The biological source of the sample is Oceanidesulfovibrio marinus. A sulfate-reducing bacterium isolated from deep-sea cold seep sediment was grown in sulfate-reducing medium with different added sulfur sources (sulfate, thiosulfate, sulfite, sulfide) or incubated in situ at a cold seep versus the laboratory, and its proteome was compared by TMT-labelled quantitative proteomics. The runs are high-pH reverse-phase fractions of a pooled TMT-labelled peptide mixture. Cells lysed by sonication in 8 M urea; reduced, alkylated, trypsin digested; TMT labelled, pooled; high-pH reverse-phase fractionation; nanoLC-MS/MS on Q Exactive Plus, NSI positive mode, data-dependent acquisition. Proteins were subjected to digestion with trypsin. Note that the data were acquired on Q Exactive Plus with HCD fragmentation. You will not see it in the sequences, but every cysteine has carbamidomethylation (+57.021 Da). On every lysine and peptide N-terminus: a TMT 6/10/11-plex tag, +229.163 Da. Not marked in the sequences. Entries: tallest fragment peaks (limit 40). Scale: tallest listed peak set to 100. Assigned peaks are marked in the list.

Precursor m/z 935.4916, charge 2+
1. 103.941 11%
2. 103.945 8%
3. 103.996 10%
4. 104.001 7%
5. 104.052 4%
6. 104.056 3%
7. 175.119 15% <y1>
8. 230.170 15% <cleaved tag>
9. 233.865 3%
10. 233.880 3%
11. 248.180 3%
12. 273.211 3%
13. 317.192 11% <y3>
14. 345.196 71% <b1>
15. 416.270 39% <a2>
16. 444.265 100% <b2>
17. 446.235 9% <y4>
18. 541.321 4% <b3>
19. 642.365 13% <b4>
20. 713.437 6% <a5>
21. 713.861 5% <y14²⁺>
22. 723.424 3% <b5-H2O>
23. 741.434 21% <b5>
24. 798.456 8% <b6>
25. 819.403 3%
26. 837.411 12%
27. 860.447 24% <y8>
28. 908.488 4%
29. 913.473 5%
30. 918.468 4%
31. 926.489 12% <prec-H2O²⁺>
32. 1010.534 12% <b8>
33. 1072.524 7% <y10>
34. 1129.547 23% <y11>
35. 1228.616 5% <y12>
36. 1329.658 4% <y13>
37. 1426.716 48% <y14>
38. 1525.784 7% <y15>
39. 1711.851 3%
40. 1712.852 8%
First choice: DVPTVGPDATIEEAAR (99%)
Mods: only the fixed ones
Chemical formula: C77[13C]4H133N20[15N]O29
Theoretical neutral mass: 1868.9683 Da
Mass error: +0.2 ppm
Bond coverage: 10 of 15
Protein match: Acetoin utilization protein (DQK91_17245, A0A6P1ZGC8)
Position in protein: 86-101
Taxon: Oceanidesulfovibrio marinus
Precursor neutral mass: 1868.969 Da
Order not shown by the fragments: P7-D8, A9-E12